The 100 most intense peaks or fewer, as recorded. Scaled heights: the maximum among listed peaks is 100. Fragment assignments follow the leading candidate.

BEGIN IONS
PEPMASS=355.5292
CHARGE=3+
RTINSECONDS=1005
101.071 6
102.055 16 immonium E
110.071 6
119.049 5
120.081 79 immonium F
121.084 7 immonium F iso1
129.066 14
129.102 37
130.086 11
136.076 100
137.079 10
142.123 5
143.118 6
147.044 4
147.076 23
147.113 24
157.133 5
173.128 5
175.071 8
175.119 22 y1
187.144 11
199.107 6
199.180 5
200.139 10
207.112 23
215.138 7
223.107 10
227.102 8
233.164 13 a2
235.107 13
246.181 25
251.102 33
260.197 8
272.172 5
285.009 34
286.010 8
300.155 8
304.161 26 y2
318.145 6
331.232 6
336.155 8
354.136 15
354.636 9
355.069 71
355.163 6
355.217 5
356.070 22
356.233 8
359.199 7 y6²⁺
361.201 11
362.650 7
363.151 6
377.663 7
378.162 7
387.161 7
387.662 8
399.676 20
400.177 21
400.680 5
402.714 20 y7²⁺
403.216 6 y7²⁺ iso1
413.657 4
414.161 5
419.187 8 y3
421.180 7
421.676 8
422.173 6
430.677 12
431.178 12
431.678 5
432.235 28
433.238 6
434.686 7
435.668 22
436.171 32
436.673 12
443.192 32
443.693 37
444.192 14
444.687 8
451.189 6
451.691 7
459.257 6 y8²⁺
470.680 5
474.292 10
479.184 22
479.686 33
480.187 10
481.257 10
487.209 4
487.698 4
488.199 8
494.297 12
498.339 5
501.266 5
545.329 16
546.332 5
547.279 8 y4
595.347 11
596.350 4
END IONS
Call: FLSGLKDER (99%)
Modified residues: none; Molecular formula: C47H77N13O15; Calculated monoisotopic mass: 1063.5662 Da; Error: -0.4 ppm; Intensity explained: 16%; Bonds covered: 7 of 8; Protein: 6-phosphogluconate dehydrogenase, decarboxylating 2 (PGD2, Q9FWA3); Location: 294-302; Protein's organism: Arabidopsis thaliana; Precursor neutral mass: 1063.566 Da; Order not fixed by the main ion series: G4-L5

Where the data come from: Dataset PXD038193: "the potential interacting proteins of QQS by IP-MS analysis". Source organism: Arabidopsis thaliana. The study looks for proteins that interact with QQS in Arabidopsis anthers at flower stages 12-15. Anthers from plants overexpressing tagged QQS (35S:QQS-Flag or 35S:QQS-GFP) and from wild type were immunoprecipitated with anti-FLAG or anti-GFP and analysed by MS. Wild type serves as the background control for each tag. The sample: material: anthers; time: flower stage 12-15; genotype: wild type; extract: anti-FLAG immunoprecipitation. Peptides were produced with trypsin as the protease. Acquisition details: instrument LTQ, fragmentation HCD.